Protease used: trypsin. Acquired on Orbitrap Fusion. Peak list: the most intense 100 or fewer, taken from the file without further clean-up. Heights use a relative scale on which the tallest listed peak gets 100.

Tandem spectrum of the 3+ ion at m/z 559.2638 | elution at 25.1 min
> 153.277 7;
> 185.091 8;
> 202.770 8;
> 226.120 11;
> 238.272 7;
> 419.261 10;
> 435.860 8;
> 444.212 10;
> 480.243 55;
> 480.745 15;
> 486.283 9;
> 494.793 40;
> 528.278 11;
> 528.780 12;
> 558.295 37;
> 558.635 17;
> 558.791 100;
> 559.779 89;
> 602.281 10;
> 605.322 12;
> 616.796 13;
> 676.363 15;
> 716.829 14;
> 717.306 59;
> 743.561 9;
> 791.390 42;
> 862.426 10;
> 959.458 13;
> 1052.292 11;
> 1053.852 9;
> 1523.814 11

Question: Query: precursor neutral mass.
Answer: The expression (m/z − 1.00728) × 3 evaluates to 1674.770 Da.

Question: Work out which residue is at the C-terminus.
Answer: Lysine (K).

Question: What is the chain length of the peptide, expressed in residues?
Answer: 17 amino acid residues.

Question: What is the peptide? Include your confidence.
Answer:
1. DKAESADPADADASGKK (confidence 99%)

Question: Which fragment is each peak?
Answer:
b7+: 717.306
y10++: 480.243
y8+: 791.390
y10++ iso1: 480.745
y7+: 676.363
y15++: 716.829
y13++: 616.796
y6+: 605.322
b2-H2O+: 226.120
y9+: 862.426
y4+: 419.261
b4+: 444.212
b6+: 602.281